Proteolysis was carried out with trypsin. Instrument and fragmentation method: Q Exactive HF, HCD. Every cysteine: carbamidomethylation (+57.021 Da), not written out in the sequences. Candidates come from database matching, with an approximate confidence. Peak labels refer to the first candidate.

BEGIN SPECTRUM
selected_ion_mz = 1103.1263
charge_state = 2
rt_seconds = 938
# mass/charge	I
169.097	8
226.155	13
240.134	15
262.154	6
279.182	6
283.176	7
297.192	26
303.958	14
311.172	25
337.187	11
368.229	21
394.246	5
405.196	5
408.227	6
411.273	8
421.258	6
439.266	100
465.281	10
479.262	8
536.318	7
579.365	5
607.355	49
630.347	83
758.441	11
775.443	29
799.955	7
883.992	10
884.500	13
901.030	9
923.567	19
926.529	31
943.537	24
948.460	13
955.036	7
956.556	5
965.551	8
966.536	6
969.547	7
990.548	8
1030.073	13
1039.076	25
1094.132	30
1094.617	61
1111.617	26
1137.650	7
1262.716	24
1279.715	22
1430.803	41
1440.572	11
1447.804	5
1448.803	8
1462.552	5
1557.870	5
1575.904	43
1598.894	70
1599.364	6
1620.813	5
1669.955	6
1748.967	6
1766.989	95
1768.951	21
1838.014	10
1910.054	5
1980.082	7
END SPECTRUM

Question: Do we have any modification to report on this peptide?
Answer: None to report.

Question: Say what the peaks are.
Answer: 405.196 [y3]; 630.347 [y5]; 758.441 [y6]; 926.529 [y8]; 1094.617 [y10]; 1262.716 [y12]; 1430.803 [y14]; 1598.894 [y16]; 799.955 [y16^2]; 1766.989 [y18]; 883.992 [y18^2]; 1838.014 [y19]; 955.036 [y20^2]; 1980.082 [y21]; 990.548 [y21^2]; 1039.076 [y22^2]; 226.155 [b2]; 297.192 [b3]; 368.229 [b4]; 439.266 [b5]; 536.318 [b6]; 607.355 [b7]; 775.443 [b9]; 943.537 [b11]; 1111.617 [b13]; 1279.715 [b15]; 1447.804 [b17]; 1575.904 [b18]; 901.030 [b20^2]; 965.551 [b21^2]; 1030.073 [b22^2]; 1748.967 [y18-18]; 279.182 [b3-18]; 421.258 [b5-18]; 1557.870 [b18-18]; 956.556 [b21-18^2]; 411.273 [a5]; 579.365 [a7]; 1094.132 [precursor-18^2]; 169.097 [int PA]; 240.134 [int PAA]; 311.172 [int PAAA]; 337.187 [int APAP]; 394.246 [int PAKP]; 408.227 [int PAAAP]; 465.281 [int PAPAK]; 479.262 [int PAAAPA]; 884.500 [y18^2 iso1]; 1448.803 [b17 iso1]

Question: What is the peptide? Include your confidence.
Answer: KPAAAPAPAPAPAPAPAKPKEEK - 0.99

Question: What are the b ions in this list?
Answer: b2, b3, b4, b5, b6, b7, b9, b11, b13, b15, b17, b18, b20, b21 and b22.